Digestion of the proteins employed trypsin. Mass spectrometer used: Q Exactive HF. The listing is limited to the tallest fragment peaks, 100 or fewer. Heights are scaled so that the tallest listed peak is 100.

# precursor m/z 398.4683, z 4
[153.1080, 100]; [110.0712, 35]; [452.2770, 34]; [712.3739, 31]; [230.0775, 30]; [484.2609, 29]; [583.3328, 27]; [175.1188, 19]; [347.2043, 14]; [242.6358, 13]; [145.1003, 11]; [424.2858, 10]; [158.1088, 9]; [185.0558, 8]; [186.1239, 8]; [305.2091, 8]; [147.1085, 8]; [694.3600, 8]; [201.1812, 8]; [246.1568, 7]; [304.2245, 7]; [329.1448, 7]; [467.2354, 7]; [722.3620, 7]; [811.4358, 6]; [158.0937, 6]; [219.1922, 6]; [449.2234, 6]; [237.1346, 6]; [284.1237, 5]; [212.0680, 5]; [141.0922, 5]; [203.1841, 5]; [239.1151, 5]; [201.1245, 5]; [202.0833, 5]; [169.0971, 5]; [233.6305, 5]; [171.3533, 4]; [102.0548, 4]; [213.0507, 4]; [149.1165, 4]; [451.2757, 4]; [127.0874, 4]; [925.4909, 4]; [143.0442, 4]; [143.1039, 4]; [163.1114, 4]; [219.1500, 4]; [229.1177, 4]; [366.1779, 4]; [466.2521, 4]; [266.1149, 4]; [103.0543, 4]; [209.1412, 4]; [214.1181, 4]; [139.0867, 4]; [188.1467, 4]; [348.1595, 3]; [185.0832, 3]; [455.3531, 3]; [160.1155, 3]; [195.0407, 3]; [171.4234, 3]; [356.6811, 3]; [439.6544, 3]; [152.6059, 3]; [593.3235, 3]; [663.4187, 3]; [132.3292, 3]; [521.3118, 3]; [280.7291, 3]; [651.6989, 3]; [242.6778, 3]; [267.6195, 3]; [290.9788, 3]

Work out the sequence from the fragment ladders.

Precursor (4+) at m/z 398.4683: neutral mass 1589.844 Da.

y-ion ladder, read starting at the C-terminus, from H2O plus a proton (19.018):
y1 175.1188: +156.1010 = R
y2 246.1568: +71.0380 = A
y3 347.2043: +101.0475 = T
y4 484.2609: +137.0566 = H
y5 583.3328: +99.0719 = V
y6 712.3739: +129.0411 = E
y7 811.4358: +99.0619 = V
y8 925.4909: +114.0551 = N
How far from the last y ion to MH+? 665.36 = residues not identified by this step

The steps fix [665.36 Da]NVEVHTAR, where a mass stands for residues that they leave open.

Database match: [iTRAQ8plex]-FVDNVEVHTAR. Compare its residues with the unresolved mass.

[iTRAQ8plex]-FVD weighs 665.369, for the gap of 665.36.
Whole peptide: calculated 1589.847 Da, measured 1589.844.

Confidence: 99%
Assignments:
110.07 immonium H
452.28 b1
712.37 y6
484.26 y4
583.33 y5
175.12 y1
347.20 y3
242.64 y4 2+
424.29 a1
694.36 y6-H2O
246.16 y2
329.14 int. VDN
467.24 y4-NH3
811.44 y7
158.09 y1-NH3
233.63 y4-H2O 2+
102.05 immonium E
925.49 y8
366.18 int. EVH
466.25 y4-H2O